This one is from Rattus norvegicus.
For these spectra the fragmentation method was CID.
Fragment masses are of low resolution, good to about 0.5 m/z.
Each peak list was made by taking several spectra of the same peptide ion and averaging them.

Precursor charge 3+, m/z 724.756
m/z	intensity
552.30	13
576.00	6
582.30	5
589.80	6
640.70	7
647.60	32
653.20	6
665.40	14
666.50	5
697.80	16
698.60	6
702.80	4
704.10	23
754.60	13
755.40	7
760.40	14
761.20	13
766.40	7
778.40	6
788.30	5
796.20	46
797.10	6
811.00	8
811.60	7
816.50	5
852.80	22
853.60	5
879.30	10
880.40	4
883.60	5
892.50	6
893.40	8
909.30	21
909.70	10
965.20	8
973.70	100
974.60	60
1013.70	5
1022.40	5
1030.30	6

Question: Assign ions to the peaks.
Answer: [(973.70, "y16++"), (796.20, "y13++"), (647.60, "y10++"), (704.10, "y11++"), (852.80, "y14++"), (909.30, "y15++"), (697.80, "b12++"), (760.40, "y12++ or y6-H2O"), (665.40, "y5"), (754.60, "b13++"), (552.30, "y4"), (879.30, "b8"), (811.00, "b14++"), (893.40, "y7"), (766.40, "b7"), (589.80, "y9++"), (576.00, "b10++"), (653.20, "b6"), (778.40, "y6"), (892.50, "b15++"), (582.30, "b5"), (1022.40, "y8"), (1013.70, "b17++"), (666.50, "y5 isotope"), (880.40, "b8 isotope")]

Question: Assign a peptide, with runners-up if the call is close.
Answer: LLELLALLDREDILYELK
Probability: 99%

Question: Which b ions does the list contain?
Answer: b5, b6, b7, b8, b10, b12, b13, b14, b15 and b17.

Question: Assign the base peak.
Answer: m/z 973.70 represents y16++, namely the last 16 residues (ELLALLDREDILYELK), charge 2+.

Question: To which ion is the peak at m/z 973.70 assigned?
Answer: The ion observed at m/z 973.70 is y16++. It represents the last 16 residues (ELLALLDREDILYELK), charge 2+.

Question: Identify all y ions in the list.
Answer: y4, y5, y6, y7, y8, y9, y10, y11, y13, y14, y15 and y16.